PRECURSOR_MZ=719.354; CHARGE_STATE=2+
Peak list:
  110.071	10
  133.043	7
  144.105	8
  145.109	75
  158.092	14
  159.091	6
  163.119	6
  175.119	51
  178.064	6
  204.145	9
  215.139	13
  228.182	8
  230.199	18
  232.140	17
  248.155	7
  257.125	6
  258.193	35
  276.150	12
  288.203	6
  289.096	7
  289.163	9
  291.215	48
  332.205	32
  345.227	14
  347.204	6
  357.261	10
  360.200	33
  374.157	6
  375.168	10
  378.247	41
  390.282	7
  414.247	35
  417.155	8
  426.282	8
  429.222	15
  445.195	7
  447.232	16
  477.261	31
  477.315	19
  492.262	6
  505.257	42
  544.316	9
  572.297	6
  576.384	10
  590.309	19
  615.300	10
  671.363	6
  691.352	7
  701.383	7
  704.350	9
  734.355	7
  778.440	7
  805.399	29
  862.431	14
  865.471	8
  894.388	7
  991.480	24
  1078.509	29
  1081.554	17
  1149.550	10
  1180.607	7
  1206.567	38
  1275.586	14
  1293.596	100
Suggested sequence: (itraq4)-SGASWTC(cam)QQLR (0.99)
Elemental formula: C57[13C]3H96N19[15N]O19S | Bond coverage: 9 of 10 | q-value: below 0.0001 | Protein: Large ribosomal subunit protein uL29m (Mrpl47, Q8K2Y7) | Taxon: Mus musculus | Neutral mass: 1436.693 Da | Stretches of unproven order: none
Assignments:
133.043: imm(C(cam))
145.109: tag ion
158.092: y1-NH3
159.091: imm(W)
175.119: y1
204.145: a1
232.140: b1
288.203: y2
289.163: b2
332.205: a3
360.200: b3
375.168: internal SWT
417.155: internal C(cam)QQ
429.222: b4-H2O
447.232: b4
544.316: y4
615.300: b5-H2O
704.350: y5
734.355: b6
805.399: y6
894.388: b7
991.480: y7
1078.509: y8
1149.550: y9
1206.567: y10

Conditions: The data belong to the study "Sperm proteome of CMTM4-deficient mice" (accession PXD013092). The analysed material came from Mus musculus. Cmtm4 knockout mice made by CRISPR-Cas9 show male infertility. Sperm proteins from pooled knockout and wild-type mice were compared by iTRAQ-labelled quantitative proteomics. Experimental condition: material: sperm; itraq mix: Cmtm4 knockout and wild type. Digestion: trypsin. The measurements were made on Q Exactive.